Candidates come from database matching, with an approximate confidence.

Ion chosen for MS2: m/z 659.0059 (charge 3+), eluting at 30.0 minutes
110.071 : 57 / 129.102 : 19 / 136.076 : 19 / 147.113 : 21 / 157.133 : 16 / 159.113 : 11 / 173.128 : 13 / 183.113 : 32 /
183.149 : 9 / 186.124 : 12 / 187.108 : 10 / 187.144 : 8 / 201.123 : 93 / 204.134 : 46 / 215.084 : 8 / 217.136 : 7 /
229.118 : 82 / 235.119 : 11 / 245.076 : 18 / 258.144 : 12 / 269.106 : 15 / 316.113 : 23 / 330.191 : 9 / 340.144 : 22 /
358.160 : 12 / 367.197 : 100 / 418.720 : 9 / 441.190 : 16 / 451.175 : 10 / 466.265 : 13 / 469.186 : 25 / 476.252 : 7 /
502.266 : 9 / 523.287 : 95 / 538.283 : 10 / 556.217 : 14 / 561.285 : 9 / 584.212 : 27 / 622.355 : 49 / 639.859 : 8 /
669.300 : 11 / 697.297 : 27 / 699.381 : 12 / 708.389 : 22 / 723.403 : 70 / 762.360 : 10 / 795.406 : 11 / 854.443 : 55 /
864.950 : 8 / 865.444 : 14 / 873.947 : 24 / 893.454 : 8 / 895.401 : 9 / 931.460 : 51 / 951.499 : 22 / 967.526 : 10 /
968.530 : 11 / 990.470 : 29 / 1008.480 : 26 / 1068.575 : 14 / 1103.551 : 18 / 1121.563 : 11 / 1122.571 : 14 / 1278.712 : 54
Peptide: LDEAMHPLTLMTVGVYGK
Confidence: 99%
Mods: none
Formula: C88H143N21O26S2
Precursor error: +0.2 ppm
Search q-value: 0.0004
Source protein: Protein-methionine-sulfoxide reductase catalytic subunit MsrP (msrP, Q8XB74)
Residues: 210-227
Peak identities:
110.071 : 57 (imm H) / 129.102 : 19 (y1-H2O) / 136.076 : 19 (imm Y) / 147.113 : 21 (y1) / 157.133 : 16 (unknown) / 159.113 : 11 (unknown) / 173.128 : 13 (unknown) / 183.113 : 32 (unknown) /
183.149 : 9 (unknown) / 186.124 : 12 (y2-H2O) / 187.108 : 10 (y2-NH3) / 187.144 : 8 (unknown) / 201.123 : 93 (a2) / 204.134 : 46 (y2) / 215.084 : 8 (unknown) / 217.136 : 7 (unknown) /
229.118 : 82 (b2) / 235.119 : 11 (int HP) / 245.076 : 18 (int DE) / 258.144 : 12 (int TVG) / 269.106 : 15 (int MH) / 316.113 : 23 (int DEA) / 330.191 : 9 (unknown) / 340.144 : 22 (int AMH) /
358.160 : 12 (b3) / 367.197 : 100 (y3) / 418.720 : 9 (y8-H2O^2) / 441.190 : 16 (unknown) / 451.175 : 10 (unknown) / 466.265 : 13 (y4) / 469.186 : 25 (int EAMH) / 476.252 : 7 (unknown) /
502.266 : 9 (unknown) / 523.287 : 95 (y5) / 538.283 : 10 (unknown) / 556.217 : 14 (unknown) / 561.285 : 9 (b10^2) / 584.212 : 27 (unknown) / 622.355 : 49 (y6) / 639.859 : 8 (y12^2) /
669.300 : 11 (a6) / 697.297 : 27 (b6) / 699.381 : 12 (y13-H2O^2) / 708.389 : 22 (y13^2) / 723.403 : 70 (y7) / 762.360 : 10 (unknown) / 795.406 : 11 (unknown) / 854.443 : 55 (y8) /
864.950 : 8 (y16-H2O^2) / 865.444 : 14 (y16-H2O^2 iso1) / 873.947 : 24 (y16^2) / 893.454 : 8 (unknown) / 895.401 : 9 (unknown) / 931.460 : 51 (y17^2) / 951.499 : 22 (unknown) / 967.526 : 10 (y9) /
968.530 : 11 (y9 iso1) / 990.470 : 29 (b9-H2O) / 1008.480 : 26 (b9) / 1068.575 : 14 (y10) / 1103.551 : 18 (b10-H2O) / 1121.563 : 11 (b10) / 1122.571 : 14 (b10 iso1) / 1278.712 : 54 (y12)

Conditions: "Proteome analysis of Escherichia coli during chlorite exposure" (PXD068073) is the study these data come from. Sample species: Escherichia coli. Proteins were cut into peptides with trypsin. Data were collected on Orbitrap Astral.